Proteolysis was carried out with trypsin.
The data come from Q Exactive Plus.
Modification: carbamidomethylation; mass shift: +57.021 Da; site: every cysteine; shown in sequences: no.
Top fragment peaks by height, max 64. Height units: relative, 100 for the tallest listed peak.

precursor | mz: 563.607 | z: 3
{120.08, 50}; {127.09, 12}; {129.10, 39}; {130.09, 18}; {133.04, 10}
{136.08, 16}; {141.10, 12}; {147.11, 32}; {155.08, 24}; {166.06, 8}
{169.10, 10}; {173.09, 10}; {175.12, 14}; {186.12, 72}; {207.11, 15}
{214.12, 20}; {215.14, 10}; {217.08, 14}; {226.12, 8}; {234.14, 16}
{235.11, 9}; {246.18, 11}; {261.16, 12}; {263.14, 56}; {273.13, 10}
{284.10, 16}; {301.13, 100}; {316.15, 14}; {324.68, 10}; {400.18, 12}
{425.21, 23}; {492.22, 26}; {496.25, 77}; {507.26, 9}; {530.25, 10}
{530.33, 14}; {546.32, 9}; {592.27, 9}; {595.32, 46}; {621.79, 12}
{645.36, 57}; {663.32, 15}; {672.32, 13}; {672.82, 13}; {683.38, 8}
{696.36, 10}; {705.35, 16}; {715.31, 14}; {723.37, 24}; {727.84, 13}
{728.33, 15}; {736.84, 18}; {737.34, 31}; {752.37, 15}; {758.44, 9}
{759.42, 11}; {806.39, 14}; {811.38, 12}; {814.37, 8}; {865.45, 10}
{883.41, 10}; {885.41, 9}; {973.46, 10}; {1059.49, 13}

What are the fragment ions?
| m/z | ion |
|---|---|
| 496.25 | y4 |
| 120.08 | F immonium |
| 595.32 | y5 |
| 723.37 | y6 |
| 425.21 | y3 |
| 705.35 | b6 |
| 136.08 | Y immonium |
| 207.11 | a2 |
| 175.12 | y1 |
| 883.41 | y7 |
| 133.04 | C(cam) immonium |
| 592.27 | b5 |
| 235.11 | b2 |

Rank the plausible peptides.
FSNKDITCQVAYSR
Confidence: 99%
Runners-up: nothing close

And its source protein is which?
Large ribosomal subunit protein uL18 (NEZAVI_LOCUS10697, A0A9P0HGZ5), residues 55 to 68.

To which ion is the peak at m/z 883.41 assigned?
Ion: y7. m/z: 883.41. Corresponds to the last 7 residues (CQVAYSR), charge 1+.

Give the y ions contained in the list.
y1, y3, y4, y5, y6 and y7.